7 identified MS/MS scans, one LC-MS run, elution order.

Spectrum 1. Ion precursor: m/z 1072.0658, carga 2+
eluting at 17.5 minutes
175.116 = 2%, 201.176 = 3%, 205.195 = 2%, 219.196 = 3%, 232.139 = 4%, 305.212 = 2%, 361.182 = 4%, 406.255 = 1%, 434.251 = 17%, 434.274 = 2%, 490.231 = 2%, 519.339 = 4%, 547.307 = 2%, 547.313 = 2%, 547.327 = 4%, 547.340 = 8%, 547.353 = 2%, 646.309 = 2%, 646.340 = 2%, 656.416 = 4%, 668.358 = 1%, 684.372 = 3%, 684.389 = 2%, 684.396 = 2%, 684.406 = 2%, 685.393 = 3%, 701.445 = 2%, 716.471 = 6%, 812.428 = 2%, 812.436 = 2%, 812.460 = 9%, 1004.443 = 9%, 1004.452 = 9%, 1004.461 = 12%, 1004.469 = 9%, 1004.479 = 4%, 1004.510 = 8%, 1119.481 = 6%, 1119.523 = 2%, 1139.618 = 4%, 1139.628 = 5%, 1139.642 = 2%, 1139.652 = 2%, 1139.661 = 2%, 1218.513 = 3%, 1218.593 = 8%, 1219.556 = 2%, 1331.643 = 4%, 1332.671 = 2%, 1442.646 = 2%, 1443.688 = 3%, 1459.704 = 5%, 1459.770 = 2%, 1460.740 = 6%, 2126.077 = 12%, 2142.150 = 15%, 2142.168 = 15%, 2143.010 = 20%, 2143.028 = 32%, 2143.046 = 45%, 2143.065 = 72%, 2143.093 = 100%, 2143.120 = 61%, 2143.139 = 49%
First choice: (itraq8)-ELHQLVDTQEGVEEGR
P(correct): 90%
Elemental formula: C83[13C]7H147N26[15N]O33
Precursor error: +14.5 ppm
Bonds covered: 11 of 15
Precursor neutral mass: 2142.117 Da
Annotation:
175.116 = 2% (y1), 201.176 = 3% (unassigned), 205.195 = 2% (unassigned), 219.196 = 3% (unassigned), 232.139 = 4% (y2), 305.212 = 2% (intact tag), 361.182 = 4% (y3), 406.255 = 1% (a1), 434.251 = 17% (b1), 434.274 = 2% (unassigned), 490.231 = 2% (y4), 519.339 = 4% (a2), 547.307 = 2% (unassigned), 547.313 = 2% (unassigned), 547.327 = 4% (unassigned), 547.340 = 8% (b2), 547.353 = 2% (unassigned), 646.309 = 2% (y6), 646.340 = 2% (unassigned), 656.416 = 4% (a3), 668.358 = 1% (unassigned), 684.372 = 3% (unassigned), 684.389 = 2% (unassigned), 684.396 = 2% (b3), 684.406 = 2% (unassigned), 685.393 = 3% (unassigned), 701.445 = 2% (unassigned), 716.471 = 6% (unassigned), 812.428 = 2% (unassigned), 812.436 = 2% (unassigned), 812.460 = 9% (b4), 1004.443 = 9% (unassigned), 1004.452 = 9% (unassigned), 1004.461 = 12% (y9), 1004.469 = 9% (unassigned), 1004.479 = 4% (unassigned), 1004.510 = 8% (unassigned), 1119.481 = 6% (y10), 1119.523 = 2% (unassigned), 1139.618 = 4% (unassigned), 1139.628 = 5% (unassigned), 1139.642 = 2% (b7), 1139.652 = 2% (unassigned), 1139.661 = 2% (unassigned), 1218.513 = 3% (unassigned), 1218.593 = 8% (unassigned), 1219.556 = 2% (unassigned), 1331.643 = 4% (y12), 1332.671 = 2% (unassigned), 1442.646 = 2% (unassigned), 1443.688 = 3% (unassigned), 1459.704 = 5% (y13), 1459.770 = 2% (unassigned), 1460.740 = 6% (unassigned), 2126.077 = 12% (unassigned), 2142.150 = 15% (unassigned), 2142.168 = 15% (unassigned), 2143.010 = 20% (unassigned), 2143.028 = 32% (unassigned), 2143.046 = 45% (unassigned), 2143.065 = 72% (unassigned), 2143.093 = 100% (prec), 2143.120 = 61% (unassigned), 2143.139 = 49% (unassigned)

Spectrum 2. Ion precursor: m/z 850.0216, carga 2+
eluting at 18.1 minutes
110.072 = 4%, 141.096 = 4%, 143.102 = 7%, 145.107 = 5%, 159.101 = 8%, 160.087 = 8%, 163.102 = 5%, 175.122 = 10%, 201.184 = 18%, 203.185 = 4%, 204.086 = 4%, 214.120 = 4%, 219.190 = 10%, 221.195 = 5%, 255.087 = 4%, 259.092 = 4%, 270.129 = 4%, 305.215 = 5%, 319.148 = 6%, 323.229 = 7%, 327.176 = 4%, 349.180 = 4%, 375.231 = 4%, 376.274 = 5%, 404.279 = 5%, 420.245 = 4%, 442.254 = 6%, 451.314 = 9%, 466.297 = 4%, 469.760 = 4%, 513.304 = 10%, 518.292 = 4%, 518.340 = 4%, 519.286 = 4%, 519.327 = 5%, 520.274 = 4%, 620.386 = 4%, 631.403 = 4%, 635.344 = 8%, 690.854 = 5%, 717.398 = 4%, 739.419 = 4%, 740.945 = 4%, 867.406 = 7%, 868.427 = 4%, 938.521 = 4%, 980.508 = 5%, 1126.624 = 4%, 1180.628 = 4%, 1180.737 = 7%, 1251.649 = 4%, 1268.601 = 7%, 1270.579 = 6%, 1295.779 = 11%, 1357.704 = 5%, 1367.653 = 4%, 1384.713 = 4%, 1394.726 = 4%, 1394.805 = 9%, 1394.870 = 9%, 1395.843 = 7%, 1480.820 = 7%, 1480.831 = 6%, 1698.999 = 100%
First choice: (itraq8)-VDK(itraq8)LPYSIR
P(correct): 90%
Elemental formula: C64[13C]14H131N19[15N]2O20
Precursor error: -0.2 ppm
Bonds covered: 5 of 8
Precursor neutral mass: 1698.029 Da
Annotation:
110.072 = 4% (unassigned), 141.096 = 4% (unassigned), 143.102 = 7% (unassigned), 145.107 = 5% (unassigned), 159.101 = 8% (unassigned), 160.087 = 8% (unassigned), 163.102 = 5% (unassigned), 175.122 = 10% (y1), 201.184 = 18% (unassigned), 203.185 = 4% (unassigned), 204.086 = 4% (unassigned), 214.120 = 4% (unassigned), 219.190 = 10% (unassigned), 221.195 = 5% (unassigned), 255.087 = 4% (unassigned), 259.092 = 4% (unassigned), 270.129 = 4% (unassigned), 305.215 = 5% (intact tag), 319.148 = 6% (unassigned), 323.229 = 7% (unassigned), 327.176 = 4% (unassigned), 349.180 = 4% (unassigned), 375.231 = 4% (y3), 376.274 = 5% (unassigned), 404.279 = 5% (b1), 420.245 = 4% (unassigned), 442.254 = 6% (unassigned), 451.314 = 9% (unassigned), 466.297 = 4% (unassigned), 469.760 = 4% (unassigned), 513.304 = 10% (unassigned), 518.292 = 4% (unassigned), 518.340 = 4% (unassigned), 519.286 = 4% (unassigned), 519.327 = 5% (unassigned), 520.274 = 4% (unassigned), 620.386 = 4% (unassigned), 631.403 = 4% (unassigned), 635.344 = 8% (y5), 690.854 = 5% (unassigned), 717.398 = 4% (unassigned), 739.419 = 4% (unassigned), 740.945 = 4% (unassigned), 867.406 = 7% (unassigned), 868.427 = 4% (unassigned), 938.521 = 4% (unassigned), 980.508 = 5% (unassigned), 1126.624 = 4% (unassigned), 1180.628 = 4% (unassigned), 1180.737 = 7% (y7), 1251.649 = 4% (unassigned), 1268.601 = 7% (unassigned), 1270.579 = 6% (unassigned), 1295.779 = 11% (y8), 1357.704 = 5% (unassigned), 1367.653 = 4% (unassigned), 1384.713 = 4% (unassigned), 1394.726 = 4% (unassigned), 1394.805 = 9% (b7-17), 1394.870 = 9% (unassigned), 1395.843 = 7% (unassigned), 1480.820 = 7% (unassigned), 1480.831 = 6% (unassigned), 1698.999 = 100% (unassigned)

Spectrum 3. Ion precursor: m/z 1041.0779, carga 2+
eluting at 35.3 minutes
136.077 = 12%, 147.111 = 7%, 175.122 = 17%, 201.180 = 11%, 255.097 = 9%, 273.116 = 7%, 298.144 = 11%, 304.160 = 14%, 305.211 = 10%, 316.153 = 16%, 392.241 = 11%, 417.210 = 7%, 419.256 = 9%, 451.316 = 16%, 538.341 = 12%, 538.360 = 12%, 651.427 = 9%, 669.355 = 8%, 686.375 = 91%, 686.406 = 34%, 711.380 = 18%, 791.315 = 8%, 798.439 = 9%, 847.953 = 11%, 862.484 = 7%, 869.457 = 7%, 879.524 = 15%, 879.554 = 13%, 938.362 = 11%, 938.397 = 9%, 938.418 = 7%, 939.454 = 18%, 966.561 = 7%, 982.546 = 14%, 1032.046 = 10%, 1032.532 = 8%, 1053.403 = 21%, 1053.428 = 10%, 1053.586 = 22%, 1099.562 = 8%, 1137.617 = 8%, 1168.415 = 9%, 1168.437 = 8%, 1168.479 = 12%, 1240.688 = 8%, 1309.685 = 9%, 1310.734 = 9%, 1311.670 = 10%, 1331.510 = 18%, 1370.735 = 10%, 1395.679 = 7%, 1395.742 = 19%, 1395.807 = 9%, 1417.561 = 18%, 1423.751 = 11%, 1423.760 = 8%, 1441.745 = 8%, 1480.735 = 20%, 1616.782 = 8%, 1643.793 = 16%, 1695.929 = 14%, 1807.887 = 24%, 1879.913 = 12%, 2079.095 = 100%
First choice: (itraq8)-STFASAIQIGDPVSIDR
P(correct): 99%
Elemental formula: C84[13C]7H149N24[15N]O30
Precursor error: +14.7 ppm
Bonds covered: 8 of 16
Precursor neutral mass: 2080.141 Da
Annotation:
136.077 = 12% (unassigned), 147.111 = 7% (unassigned), 175.122 = 17% (y1), 201.180 = 11% (unassigned), 255.097 = 9% (unassigned), 273.116 = 7% (y2-17), 298.144 = 11% (unassigned), 304.160 = 14% (unassigned), 305.211 = 10% (intact tag), 316.153 = 16% (unassigned), 392.241 = 11% (b1), 417.210 = 7% (unassigned), 419.256 = 9% (unassigned), 451.316 = 16% (unassigned), 538.341 = 12% (unassigned), 538.360 = 12% (unassigned), 651.427 = 9% (unassigned), 669.355 = 8% (y6-17), 686.375 = 91% (y6), 686.406 = 34% (unassigned), 711.380 = 18% (b4), 791.315 = 8% (unassigned), 798.439 = 9% (b5), 847.953 = 11% (unassigned), 862.484 = 7% (unassigned), 869.457 = 7% (b6), 879.524 = 15% (unassigned), 879.554 = 13% (unassigned), 938.362 = 11% (unassigned), 938.397 = 9% (unassigned), 938.418 = 7% (unassigned), 939.454 = 18% (unassigned), 966.561 = 7% (unassigned), 982.546 = 14% (b7), 1032.046 = 10% (prec-18(2+)), 1032.532 = 8% (prec-17(2+)), 1053.403 = 21% (unassigned), 1053.428 = 10% (unassigned), 1053.586 = 22% (unassigned), 1099.562 = 8% (y10), 1137.617 = 8% (unassigned), 1168.415 = 9% (unassigned), 1168.437 = 8% (unassigned), 1168.479 = 12% (unassigned), 1240.688 = 8% (unassigned), 1309.685 = 9% (unassigned), 1310.734 = 9% (unassigned), 1311.670 = 10% (unassigned), 1331.510 = 18% (unassigned), 1370.735 = 10% (y13), 1395.679 = 7% (unassigned), 1395.742 = 19% (b11), 1395.807 = 9% (unassigned), 1417.561 = 18% (unassigned), 1423.751 = 11% (y14-18), 1423.760 = 8% (unassigned), 1441.745 = 8% (y14), 1480.735 = 20% (unassigned), 1616.782 = 8% (unassigned), 1643.793 = 16% (unassigned), 1695.929 = 14% (unassigned), 1807.887 = 24% (unassigned), 1879.913 = 12% (unassigned), 2079.095 = 100% (unassigned)
Likely interfering peptide: (itraq8)-RAETVFEGDGGGYYAWSSPMLSK(itraq8)/3 at m/z 1039.54, with y1 451.316, y3 651.427, y5 879.524, y7 1053.586, b7 1137.617, b13 1643.793, y14 1807.887

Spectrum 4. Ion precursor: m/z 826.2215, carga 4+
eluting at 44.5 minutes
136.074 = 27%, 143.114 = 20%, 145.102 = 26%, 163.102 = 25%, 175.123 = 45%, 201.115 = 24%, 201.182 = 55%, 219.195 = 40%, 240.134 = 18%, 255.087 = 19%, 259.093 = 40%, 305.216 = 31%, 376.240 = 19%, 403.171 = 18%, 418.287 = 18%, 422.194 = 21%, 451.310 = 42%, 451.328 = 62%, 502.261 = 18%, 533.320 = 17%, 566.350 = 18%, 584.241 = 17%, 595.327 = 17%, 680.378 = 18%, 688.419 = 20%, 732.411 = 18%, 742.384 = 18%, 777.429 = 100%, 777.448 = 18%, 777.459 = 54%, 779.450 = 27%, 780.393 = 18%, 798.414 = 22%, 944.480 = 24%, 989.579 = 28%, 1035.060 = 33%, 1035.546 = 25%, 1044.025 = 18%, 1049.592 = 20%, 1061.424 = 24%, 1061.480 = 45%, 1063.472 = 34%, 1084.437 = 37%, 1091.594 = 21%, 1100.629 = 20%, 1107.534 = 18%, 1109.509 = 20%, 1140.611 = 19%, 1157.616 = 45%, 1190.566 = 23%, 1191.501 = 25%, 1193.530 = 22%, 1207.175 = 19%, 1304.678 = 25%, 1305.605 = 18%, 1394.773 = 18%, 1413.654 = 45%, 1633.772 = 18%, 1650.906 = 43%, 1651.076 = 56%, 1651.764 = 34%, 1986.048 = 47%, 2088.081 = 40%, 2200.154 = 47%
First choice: (itraq8)-AIQAQEGVTALRDNVDTLIVIPNDK(itraq8)
P(correct): 90%
Elemental formula: C130[13C]14H245N39[15N]2O46
Precursor error: +2.0 ppm
Bonds covered: 9 of 24
Precursor neutral mass: 3300.857 Da
Annotation:
136.074 = 27% (unassigned), 143.114 = 20% (unassigned), 145.102 = 26% (unassigned), 163.102 = 25% (unassigned), 175.123 = 45% (unassigned), 201.115 = 24% (unassigned), 201.182 = 55% (unassigned), 219.195 = 40% (unassigned), 240.134 = 18% (unassigned), 255.087 = 19% (unassigned), 259.093 = 40% (unassigned), 305.216 = 31% (unassigned), 376.240 = 19% (b1), 403.171 = 18% (unassigned), 418.287 = 18% (unassigned), 422.194 = 21% (unassigned), 451.310 = 42% (y1), 451.328 = 62% (unassigned), 502.261 = 18% (unassigned), 533.320 = 17% (unassigned), 566.350 = 18% (unassigned), 584.241 = 17% (unassigned), 595.327 = 17% (unassigned), 680.378 = 18% (y3), 688.419 = 20% (b4), 732.411 = 18% (unassigned), 742.384 = 18% (unassigned), 777.429 = 100% (y4), 777.448 = 18% (unassigned), 777.459 = 54% (unassigned), 779.450 = 27% (unassigned), 780.393 = 18% (unassigned), 798.414 = 22% (unassigned), 944.480 = 24% (unassigned), 989.579 = 28% (y6), 1035.060 = 33% (unassigned), 1035.546 = 25% (unassigned), 1044.025 = 18% (b17(2+)), 1049.592 = 20% (unassigned), 1061.424 = 24% (unassigned), 1061.480 = 45% (unassigned), 1063.472 = 34% (unassigned), 1084.437 = 37% (unassigned), 1091.594 = 21% (unassigned), 1100.629 = 20% (unassigned), 1107.534 = 18% (unassigned), 1109.509 = 20% (unassigned), 1140.611 = 19% (unassigned), 1157.616 = 45% (unassigned), 1190.566 = 23% (unassigned), 1191.501 = 25% (unassigned), 1193.530 = 22% (unassigned), 1207.175 = 19% (unassigned), 1304.678 = 25% (unassigned), 1305.605 = 18% (unassigned), 1394.773 = 18% (unassigned), 1413.654 = 45% (unassigned), 1633.772 = 18% (unassigned), 1650.906 = 43% (unassigned), 1651.076 = 56% (unassigned), 1651.764 = 34% (unassigned), 1986.048 = 47% (b16), 2088.081 = 40% (unassigned), 2200.154 = 47% (b18)

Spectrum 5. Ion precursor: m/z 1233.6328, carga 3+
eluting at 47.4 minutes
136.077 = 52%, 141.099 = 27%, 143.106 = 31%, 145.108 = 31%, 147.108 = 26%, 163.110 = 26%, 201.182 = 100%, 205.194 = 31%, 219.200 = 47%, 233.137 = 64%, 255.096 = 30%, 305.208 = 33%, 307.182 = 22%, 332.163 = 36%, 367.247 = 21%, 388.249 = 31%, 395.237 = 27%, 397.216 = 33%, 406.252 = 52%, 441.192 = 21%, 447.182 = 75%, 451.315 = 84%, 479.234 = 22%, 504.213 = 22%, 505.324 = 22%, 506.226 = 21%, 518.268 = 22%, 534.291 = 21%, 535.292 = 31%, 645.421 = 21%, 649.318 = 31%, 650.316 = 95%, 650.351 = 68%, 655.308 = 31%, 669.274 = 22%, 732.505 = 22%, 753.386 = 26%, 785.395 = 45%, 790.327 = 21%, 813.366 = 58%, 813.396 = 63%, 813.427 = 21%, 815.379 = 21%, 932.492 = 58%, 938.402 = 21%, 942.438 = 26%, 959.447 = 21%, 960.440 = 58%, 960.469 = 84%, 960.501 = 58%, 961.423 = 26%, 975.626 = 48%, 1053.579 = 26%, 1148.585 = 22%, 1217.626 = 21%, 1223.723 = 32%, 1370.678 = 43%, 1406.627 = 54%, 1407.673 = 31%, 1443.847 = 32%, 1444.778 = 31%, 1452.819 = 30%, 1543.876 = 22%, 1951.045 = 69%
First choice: (itraq8)-TEDYFPYADVENGYWTGYFTSRPAIK(itraq8)
P(correct): 90%
Elemental formula: C159[13C]14H244N38[15N]2O50
Precursor error: +15.5 ppm
Bonds covered: 9 of 25
Precursor neutral mass: 3697.877 Da
Annotation:
136.077 = 52% (Imm-Y), 141.099 = 27% (unassigned), 143.106 = 31% (unassigned), 145.108 = 31% (unassigned), 147.108 = 26% (unassigned), 163.110 = 26% (unassigned), 201.182 = 100% (unassigned), 205.194 = 31% (unassigned), 219.200 = 47% (unassigned), 233.137 = 64% (unassigned), 255.096 = 30% (unassigned), 305.208 = 33% (unassigned), 307.182 = 22% (unassigned), 332.163 = 36% (int PYA), 367.247 = 21% (unassigned), 388.249 = 31% (unassigned), 395.237 = 27% (unassigned), 397.216 = 33% (unassigned), 406.252 = 52% (unassigned), 441.192 = 21% (unassigned), 447.182 = 75% (unassigned), 451.315 = 84% (y1), 479.234 = 22% (int FPYA), 504.213 = 22% (unassigned), 505.324 = 22% (unassigned), 506.226 = 21% (unassigned), 518.268 = 22% (unassigned), 534.291 = 21% (unassigned), 535.292 = 31% (unassigned), 645.421 = 21% (unassigned), 649.318 = 31% (unassigned), 650.316 = 95% (unassigned), 650.351 = 68% (unassigned), 655.308 = 31% (unassigned), 669.274 = 22% (unassigned), 732.505 = 22% (y4), 753.386 = 26% (unassigned), 785.395 = 45% (unassigned), 790.327 = 21% (unassigned), 813.366 = 58% (unassigned), 813.396 = 63% (b4), 813.427 = 21% (unassigned), 815.379 = 21% (unassigned), 932.492 = 58% (unassigned), 938.402 = 21% (unassigned), 942.438 = 26% (b5-18), 959.447 = 21% (unassigned), 960.440 = 58% (unassigned), 960.469 = 84% (b5), 960.501 = 58% (unassigned), 961.423 = 26% (unassigned), 975.626 = 48% (y6), 1053.579 = 26% (unassigned), 1148.585 = 22% (unassigned), 1217.626 = 21% (unassigned), 1223.723 = 32% (y8), 1370.678 = 43% (unassigned), 1406.627 = 54% (b9), 1407.673 = 31% (unassigned), 1443.847 = 32% (y10), 1444.778 = 31% (unassigned), 1452.819 = 30% (unassigned), 1543.876 = 22% (unassigned), 1951.045 = 69% (y14)

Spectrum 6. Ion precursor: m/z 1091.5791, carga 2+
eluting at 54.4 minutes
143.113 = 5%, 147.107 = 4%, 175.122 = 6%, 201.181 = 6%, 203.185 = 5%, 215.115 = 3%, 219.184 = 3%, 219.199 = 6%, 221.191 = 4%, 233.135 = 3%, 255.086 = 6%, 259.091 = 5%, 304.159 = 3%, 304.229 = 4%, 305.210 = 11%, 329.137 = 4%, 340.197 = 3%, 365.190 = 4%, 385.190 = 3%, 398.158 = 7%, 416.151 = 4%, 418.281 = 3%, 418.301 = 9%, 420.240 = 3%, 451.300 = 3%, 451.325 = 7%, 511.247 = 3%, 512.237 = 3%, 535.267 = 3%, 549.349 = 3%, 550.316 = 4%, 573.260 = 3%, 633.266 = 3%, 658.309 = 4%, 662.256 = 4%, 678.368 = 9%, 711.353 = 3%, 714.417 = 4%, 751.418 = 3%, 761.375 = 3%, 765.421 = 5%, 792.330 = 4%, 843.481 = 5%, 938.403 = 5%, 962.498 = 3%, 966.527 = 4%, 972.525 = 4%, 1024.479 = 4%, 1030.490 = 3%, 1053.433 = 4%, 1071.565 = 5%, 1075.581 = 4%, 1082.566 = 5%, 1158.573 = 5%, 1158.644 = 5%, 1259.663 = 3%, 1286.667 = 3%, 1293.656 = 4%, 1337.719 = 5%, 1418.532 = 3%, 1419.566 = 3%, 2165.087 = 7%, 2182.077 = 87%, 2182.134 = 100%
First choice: (itraq8)-LMESMQSVEEQVQALR
P(correct): 90%
Elemental formula: C84[13C]7H156N25[15N]O31S2
Precursor error: +16.5 ppm
Bonds covered: 11 of 15
Precursor neutral mass: 2181.144 Da
Annotation:
143.113 = 5% (unassigned), 147.107 = 4% (unassigned), 175.122 = 6% (y1), 201.181 = 6% (unassigned), 203.185 = 5% (unassigned), 215.115 = 3% (unassigned), 219.184 = 3% (unassigned), 219.199 = 6% (unassigned), 221.191 = 4% (unassigned), 233.135 = 3% (unassigned), 255.086 = 6% (unassigned), 259.091 = 5% (unassigned), 304.159 = 3% (unassigned), 304.229 = 4% (unassigned), 305.210 = 11% (unassigned), 329.137 = 4% (unassigned), 340.197 = 3% (unassigned), 365.190 = 4% (unassigned), 385.190 = 3% (unassigned), 398.158 = 7% (unassigned), 416.151 = 4% (unassigned), 418.281 = 3% (unassigned), 418.301 = 9% (b1), 420.240 = 3% (unassigned), 451.300 = 3% (unassigned), 451.325 = 7% (unassigned), 511.247 = 3% (unassigned), 512.237 = 3% (unassigned), 535.267 = 3% (unassigned), 549.349 = 3% (b2), 550.316 = 4% (unassigned), 573.260 = 3% (unassigned), 633.266 = 3% (unassigned), 658.309 = 4% (unassigned), 662.256 = 4% (unassigned), 678.368 = 9% (b3), 711.353 = 3% (unassigned), 714.417 = 4% (y6), 751.418 = 3% (unassigned), 761.375 = 3% (unassigned), 765.421 = 5% (b4), 792.330 = 4% (unassigned), 843.481 = 5% (y7), 938.403 = 5% (unassigned), 962.498 = 3% (unassigned), 966.527 = 4% (unassigned), 972.525 = 4% (y8), 1024.479 = 4% (unassigned), 1030.490 = 3% (unassigned), 1053.433 = 4% (unassigned), 1071.565 = 5% (y9), 1075.581 = 4% (unassigned), 1082.566 = 5% (prec-18(2+)), 1158.573 = 5% (unassigned), 1158.644 = 5% (y10), 1259.663 = 3% (unassigned), 1286.667 = 3% (y11), 1293.656 = 4% (unassigned), 1337.719 = 5% (unassigned), 1418.532 = 3% (unassigned), 1419.566 = 3% (unassigned), 2165.087 = 7% (unassigned), 2182.077 = 87% (unassigned), 2182.134 = 100% (prec)

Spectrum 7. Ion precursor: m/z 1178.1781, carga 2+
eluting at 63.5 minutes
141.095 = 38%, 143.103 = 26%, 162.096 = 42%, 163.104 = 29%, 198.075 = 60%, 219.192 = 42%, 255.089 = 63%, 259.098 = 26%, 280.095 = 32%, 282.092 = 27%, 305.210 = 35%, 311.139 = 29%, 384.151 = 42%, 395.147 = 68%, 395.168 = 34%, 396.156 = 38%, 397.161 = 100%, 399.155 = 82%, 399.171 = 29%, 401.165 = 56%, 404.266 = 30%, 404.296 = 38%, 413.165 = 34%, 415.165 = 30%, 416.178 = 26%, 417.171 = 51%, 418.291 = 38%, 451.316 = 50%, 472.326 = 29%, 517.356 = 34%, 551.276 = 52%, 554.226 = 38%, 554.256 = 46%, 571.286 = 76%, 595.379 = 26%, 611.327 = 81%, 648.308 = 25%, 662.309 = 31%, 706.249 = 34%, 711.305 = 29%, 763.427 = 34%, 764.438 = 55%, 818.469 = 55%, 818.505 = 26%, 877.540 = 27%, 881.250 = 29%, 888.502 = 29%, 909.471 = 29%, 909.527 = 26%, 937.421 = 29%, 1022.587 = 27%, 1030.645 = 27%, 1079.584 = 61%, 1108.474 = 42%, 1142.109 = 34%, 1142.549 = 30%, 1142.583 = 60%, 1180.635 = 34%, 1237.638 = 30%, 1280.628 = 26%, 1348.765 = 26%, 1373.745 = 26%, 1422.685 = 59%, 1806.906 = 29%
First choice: (itraq8)-VLWDVLMDAVQWSGK(itraq8)
P(correct): 90%
Elemental formula: C95[13C]14H171N25[15N]2O28S
Precursor error: +21.2 ppm
Bonds covered: 5 of 14
Precursor neutral mass: 2354.342 Da
Annotation:
141.095 = 38% (unassigned), 143.103 = 26% (unassigned), 162.096 = 42% (unassigned), 163.104 = 29% (unassigned), 198.075 = 60% (unassigned), 219.192 = 42% (unassigned), 255.089 = 63% (unassigned), 259.098 = 26% (unassigned), 280.095 = 32% (unassigned), 282.092 = 27% (unassigned), 305.210 = 35% (intact tag), 311.139 = 29% (unassigned), 384.151 = 42% (unassigned), 395.147 = 68% (unassigned), 395.168 = 34% (unassigned), 396.156 = 38% (unassigned), 397.161 = 100% (unassigned), 399.155 = 82% (unassigned), 399.171 = 29% (unassigned), 401.165 = 56% (unassigned), 404.266 = 30% (unassigned), 404.296 = 38% (unassigned), 413.165 = 34% (unassigned), 415.165 = 30% (unassigned), 416.178 = 26% (unassigned), 417.171 = 51% (unassigned), 418.291 = 38% (unassigned), 451.316 = 50% (y1), 472.326 = 29% (unassigned), 517.356 = 34% (b2), 551.276 = 52% (unassigned), 554.226 = 38% (unassigned), 554.256 = 46% (unassigned), 571.286 = 76% (unassigned), 595.379 = 26% (y3), 611.327 = 81% (unassigned), 648.308 = 25% (unassigned), 662.309 = 31% (unassigned), 706.249 = 34% (unassigned), 711.305 = 29% (unassigned), 763.427 = 34% (y4-18), 764.438 = 55% (y4-17), 818.469 = 55% (b4), 818.505 = 26% (unassigned), 877.540 = 27% (unassigned), 881.250 = 29% (unassigned), 888.502 = 29% (unassigned), 909.471 = 29% (unassigned), 909.527 = 26% (y5), 937.421 = 29% (unassigned), 1022.587 = 27% (unassigned), 1030.645 = 27% (unassigned), 1079.584 = 61% (unassigned), 1108.474 = 42% (unassigned), 1142.109 = 34% (unassigned), 1142.549 = 30% (unassigned), 1142.583 = 60% (unassigned), 1180.635 = 34% (unassigned), 1237.638 = 30% (unassigned), 1280.628 = 26% (unassigned), 1348.765 = 26% (unassigned), 1373.745 = 26% (unassigned), 1422.685 = 59% (unassigned), 1806.906 = 29% (unassigned)

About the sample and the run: Sample species: Arachis hypogaea. The sample: run type: fraction series; material: shell; extract: high-pH reversed-phase peptide fraction; itraq channels: mixed treatment conditions. Protease used: trypsin. The data come from TripleTOF 5600.